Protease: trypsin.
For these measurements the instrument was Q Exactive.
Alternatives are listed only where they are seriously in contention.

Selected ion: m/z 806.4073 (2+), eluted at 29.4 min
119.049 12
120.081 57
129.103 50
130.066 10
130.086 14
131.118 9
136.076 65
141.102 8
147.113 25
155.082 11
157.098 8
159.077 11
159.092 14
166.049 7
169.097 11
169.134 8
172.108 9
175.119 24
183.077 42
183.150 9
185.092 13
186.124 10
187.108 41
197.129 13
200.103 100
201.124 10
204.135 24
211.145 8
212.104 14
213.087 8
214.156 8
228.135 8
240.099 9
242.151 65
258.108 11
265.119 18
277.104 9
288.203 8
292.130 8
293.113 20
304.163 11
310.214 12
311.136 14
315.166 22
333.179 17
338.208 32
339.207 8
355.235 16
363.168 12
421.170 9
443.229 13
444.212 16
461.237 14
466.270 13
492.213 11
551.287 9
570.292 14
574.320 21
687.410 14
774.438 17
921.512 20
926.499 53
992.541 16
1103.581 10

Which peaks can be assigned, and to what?
147.11 y1 | 204.14 y2 | 333.18 y3 | 461.24 y4 | 574.32 y5 | 687.41 y6 | 774.44 y7 | 921.51 y8 | 992.54 y9 | 200.10 b2 | 363.17 b3 | 492.21 b4 | 129.10 y1-H2O | 130.09 y1-NH3 | 186.12 y2-H2O | 187.11 y2-NH3 | 315.17 y3-H2O | 443.23 y4-H2O | 444.21 y4-NH3 | 1103.58 y10-NH3 | 183.08 b2-NH3 | 172.11 a2 | 201.12 internal SL | 214.16 internal LQ-CO | 240.10 internal EQ-H2O | 242.15 internal LQ | 258.11 internal EQ | 265.12 internal YE-CO | 292.13 internal QY | 293.11 internal YE | 355.24 internal LLQ | 421.17 internal QYE | 120.08 immonium F | 136.08 immonium Y

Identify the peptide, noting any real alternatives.
1. AQYEQAFSLLQEGK [almost certain]